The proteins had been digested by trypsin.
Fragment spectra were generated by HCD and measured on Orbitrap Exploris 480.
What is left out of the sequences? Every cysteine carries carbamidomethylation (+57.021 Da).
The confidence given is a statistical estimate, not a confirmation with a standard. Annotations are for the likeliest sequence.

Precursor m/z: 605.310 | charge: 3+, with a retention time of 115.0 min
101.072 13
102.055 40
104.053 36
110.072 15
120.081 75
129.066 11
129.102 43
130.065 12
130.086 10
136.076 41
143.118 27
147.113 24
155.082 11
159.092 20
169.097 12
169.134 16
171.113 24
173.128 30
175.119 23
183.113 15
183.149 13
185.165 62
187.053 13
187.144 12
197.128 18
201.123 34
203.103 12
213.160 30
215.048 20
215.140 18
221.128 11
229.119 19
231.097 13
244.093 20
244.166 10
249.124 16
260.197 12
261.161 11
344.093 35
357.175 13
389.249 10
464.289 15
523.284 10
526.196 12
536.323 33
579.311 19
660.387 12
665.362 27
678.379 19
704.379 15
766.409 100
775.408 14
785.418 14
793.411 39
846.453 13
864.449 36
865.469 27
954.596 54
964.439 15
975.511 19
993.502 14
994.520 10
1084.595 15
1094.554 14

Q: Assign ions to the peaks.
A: 147.113 = y1; 260.197 = y2; 464.289 = y4; 579.311 = y5; 678.379 = y6; 793.411 = y7; 864.449 = y8; 213.160 = b2; 129.102 = y1-H2O; 130.086 = y1-NH3; 775.408 = y7-H2O; 185.165 = a2; 102.055 = imm(E); 120.081 = imm(F)

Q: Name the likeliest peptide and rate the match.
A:
1) LVTSFATTEADVDGFLK, near certain

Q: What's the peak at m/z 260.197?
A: m/z: 260.197 | Ion: y2 | Description: the last 2 residues (LK), charge 1+

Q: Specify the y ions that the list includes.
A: y1, y2, y4, y5, y6, y7 and y8.

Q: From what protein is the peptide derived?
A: L-threonine aldolase (ltaE, Q1MBV8, Rhizobium johnstonii), residues 330 to 346 (not unique: other genes encoding it, 15).

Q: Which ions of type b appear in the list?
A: b2.